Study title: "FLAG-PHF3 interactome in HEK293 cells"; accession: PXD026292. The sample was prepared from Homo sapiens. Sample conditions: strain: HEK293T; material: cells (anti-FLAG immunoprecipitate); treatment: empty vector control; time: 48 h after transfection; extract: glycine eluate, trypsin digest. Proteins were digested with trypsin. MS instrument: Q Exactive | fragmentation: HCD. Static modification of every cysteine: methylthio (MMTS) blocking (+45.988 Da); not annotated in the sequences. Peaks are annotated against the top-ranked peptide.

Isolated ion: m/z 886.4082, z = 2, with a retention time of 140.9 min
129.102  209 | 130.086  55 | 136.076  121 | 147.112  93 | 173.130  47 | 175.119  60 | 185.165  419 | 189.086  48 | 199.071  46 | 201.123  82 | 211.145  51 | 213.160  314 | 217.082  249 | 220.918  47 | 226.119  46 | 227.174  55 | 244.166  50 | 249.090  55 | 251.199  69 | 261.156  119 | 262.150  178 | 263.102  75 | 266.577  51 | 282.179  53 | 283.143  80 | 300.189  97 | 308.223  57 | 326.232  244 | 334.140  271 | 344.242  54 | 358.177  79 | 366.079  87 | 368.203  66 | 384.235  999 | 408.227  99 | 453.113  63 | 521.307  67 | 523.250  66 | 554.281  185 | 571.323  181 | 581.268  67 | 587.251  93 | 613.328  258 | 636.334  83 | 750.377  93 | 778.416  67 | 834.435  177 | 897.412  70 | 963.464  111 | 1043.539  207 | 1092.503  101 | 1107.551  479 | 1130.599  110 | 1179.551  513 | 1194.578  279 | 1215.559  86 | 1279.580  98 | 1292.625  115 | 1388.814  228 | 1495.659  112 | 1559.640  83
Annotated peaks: {"147.112": "y1 +K", "261.156": "y2 +N", "408.227": "y3 +F", "521.307": "y4 +I", "636.334": "y5 +D", "750.377": "y6 +N", "897.412": "y7 +M(+15.99)", "1107.551": "y9 +PL", "554.281": "y9^2+", "1194.578": "y10 +S", "1559.640": "y13 +SEC", "213.160": "b2 +VL", "300.189": "b3 +S", "129.102": "y1-18", "130.086": "y1-17", "1279.580": "y11-64", "1495.659": "y13-64", "282.179": "b3-18", "185.165": "a2", "358.177": "PLM(+15.99) internal", "366.079": "SEC internal", "453.113": "SECS internal", "587.251": "PLM(+15.99)ND internal"}
Peptide: VLSECSPLM(+15.99)NDIFNK
ID confidence: firm
Modifications: oxidation on M9 | Formula: C75H122N18O25S3 | Calculated mass: 1770.7991 Da | Precursor mass error: +1.6 ppm | Intensity explained: 38% | Protein match: Coatomer subunit beta (COPB1, P53618) | Position in protein: 619-633 | Organism: Homo sapiens | Stretches of unproven order: V1-L2, E4-C5, P7-L8